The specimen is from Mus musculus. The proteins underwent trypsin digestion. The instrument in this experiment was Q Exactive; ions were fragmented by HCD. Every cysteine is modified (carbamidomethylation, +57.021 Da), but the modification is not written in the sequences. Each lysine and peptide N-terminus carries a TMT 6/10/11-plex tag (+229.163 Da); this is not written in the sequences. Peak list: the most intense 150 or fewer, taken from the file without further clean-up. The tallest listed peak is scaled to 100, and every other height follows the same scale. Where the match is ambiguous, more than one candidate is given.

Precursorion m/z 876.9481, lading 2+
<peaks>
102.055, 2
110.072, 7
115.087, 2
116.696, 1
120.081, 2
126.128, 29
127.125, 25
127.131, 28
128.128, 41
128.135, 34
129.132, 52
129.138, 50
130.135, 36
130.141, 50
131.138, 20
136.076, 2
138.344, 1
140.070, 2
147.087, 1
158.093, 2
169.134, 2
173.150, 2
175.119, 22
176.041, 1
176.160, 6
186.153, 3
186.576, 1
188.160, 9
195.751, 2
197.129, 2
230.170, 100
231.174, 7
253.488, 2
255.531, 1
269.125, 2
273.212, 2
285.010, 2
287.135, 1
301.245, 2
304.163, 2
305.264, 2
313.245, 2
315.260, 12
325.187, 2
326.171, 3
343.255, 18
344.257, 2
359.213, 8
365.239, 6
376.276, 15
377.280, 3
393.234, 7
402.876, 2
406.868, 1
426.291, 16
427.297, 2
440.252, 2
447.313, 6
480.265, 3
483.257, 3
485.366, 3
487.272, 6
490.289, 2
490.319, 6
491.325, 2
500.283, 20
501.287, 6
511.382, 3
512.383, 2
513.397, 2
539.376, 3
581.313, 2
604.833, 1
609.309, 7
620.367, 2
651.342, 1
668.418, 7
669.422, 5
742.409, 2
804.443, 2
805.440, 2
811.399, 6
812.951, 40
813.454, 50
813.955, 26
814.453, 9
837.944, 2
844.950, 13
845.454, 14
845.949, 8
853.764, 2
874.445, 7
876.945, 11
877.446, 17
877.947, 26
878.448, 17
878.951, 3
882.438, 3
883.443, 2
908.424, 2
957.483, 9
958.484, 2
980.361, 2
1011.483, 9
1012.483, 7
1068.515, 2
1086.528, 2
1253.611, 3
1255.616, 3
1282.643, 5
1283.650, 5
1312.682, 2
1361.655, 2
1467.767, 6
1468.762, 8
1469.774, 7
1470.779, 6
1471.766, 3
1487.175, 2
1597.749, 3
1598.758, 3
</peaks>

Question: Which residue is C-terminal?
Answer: R, that is, arginine.

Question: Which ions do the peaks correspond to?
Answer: 175.119 [y1 +R]; 304.163 [y2 +E]; 500.283 [y4 +PV]; 742.409 [y6 +IE]; 393.234 [b1 +Y]; 480.265 [b2 +S]; 609.309 [b3 +E]; 811.399 [b5 +TT]; 882.438 [b6 +A]; 1011.483 [b7 +E]; 1253.611 [b9 +IE]; 158.093 [y1-NH3]; 287.135 [y2-NH3]; 483.257 [y4-NH3]; 1255.616 [y11-H2O]; 365.239 [a1]; 581.313 [a3]; 876.945 [parent²⁺]; 102.055 [Imm-E]; 136.076 [Imm-Y]; 230.170 [intact tag]; 126.128 [reporter]; 127.125 [reporter]; 127.131 [reporter]; 128.128 [reporter]; 128.135 [reporter]; 129.132 [reporter]; 129.138 [reporter]; 130.135 [reporter]; 130.141 [reporter]; 131.138 [reporter]; 231.174 [intact tag+i]; 501.287 [y4+i]; 877.446 [parent²⁺+i]; 877.947 [parent²⁺+2i]; 878.448 [parent²⁺+3i]; 883.443 [b6+i]; 1012.483 [b7+i]

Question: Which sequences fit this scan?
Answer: YSETTAEIEPVER (confidence 99%)

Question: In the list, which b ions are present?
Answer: b1, b2, b3, b5, b6, b7 and b9.

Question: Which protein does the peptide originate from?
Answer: Titin (Ttn, A2ASS6), residues 31217 to 31229.